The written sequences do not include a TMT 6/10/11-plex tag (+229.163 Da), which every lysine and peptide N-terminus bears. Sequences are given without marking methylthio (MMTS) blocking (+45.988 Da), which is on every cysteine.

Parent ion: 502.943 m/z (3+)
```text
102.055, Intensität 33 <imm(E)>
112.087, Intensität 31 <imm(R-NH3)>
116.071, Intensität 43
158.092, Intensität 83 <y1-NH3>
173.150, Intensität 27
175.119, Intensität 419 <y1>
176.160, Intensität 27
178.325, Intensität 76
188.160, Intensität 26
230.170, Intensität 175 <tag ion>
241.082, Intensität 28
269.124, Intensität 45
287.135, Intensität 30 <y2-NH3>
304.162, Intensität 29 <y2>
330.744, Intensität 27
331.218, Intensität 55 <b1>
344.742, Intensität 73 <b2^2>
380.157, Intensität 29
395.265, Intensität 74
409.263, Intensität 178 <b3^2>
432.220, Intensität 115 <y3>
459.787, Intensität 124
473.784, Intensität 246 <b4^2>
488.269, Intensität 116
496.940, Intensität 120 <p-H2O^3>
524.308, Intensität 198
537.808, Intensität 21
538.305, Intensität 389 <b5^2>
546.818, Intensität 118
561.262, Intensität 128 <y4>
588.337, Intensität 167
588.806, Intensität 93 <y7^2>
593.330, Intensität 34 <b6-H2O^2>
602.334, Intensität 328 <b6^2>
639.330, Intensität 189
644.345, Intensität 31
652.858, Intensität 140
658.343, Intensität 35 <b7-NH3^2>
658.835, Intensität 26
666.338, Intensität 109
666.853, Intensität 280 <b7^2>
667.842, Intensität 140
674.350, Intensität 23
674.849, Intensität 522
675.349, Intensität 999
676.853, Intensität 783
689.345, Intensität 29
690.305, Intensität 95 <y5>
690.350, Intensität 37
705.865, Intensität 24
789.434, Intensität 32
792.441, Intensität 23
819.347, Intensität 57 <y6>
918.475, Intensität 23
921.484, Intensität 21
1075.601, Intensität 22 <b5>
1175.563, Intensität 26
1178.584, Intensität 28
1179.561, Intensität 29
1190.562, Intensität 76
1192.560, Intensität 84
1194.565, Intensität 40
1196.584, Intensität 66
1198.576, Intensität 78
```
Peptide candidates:
1. TKEEEQQ(+0.98)R [0.99]
Modified residues: deamidation on Q7
Elemental formula: C57[13C]8H109N15[15N]2O23
Matched intensity: 39%
Bond coverage: 7 of 7
Neutral mass: 1505.807 Da

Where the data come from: Sample species: Mus musculus. Sample details: strain: C57BL/6J; material: quadriceps muscle; extract: TiO2 phosphopeptide enrichment (acetyl-lysine flow-through); sex: male; mixed groups: young, aged, aged + Corylin, pooled reference. enzyme=trypsin. Acquisition instrument: Orbitrap Fusion Lumos.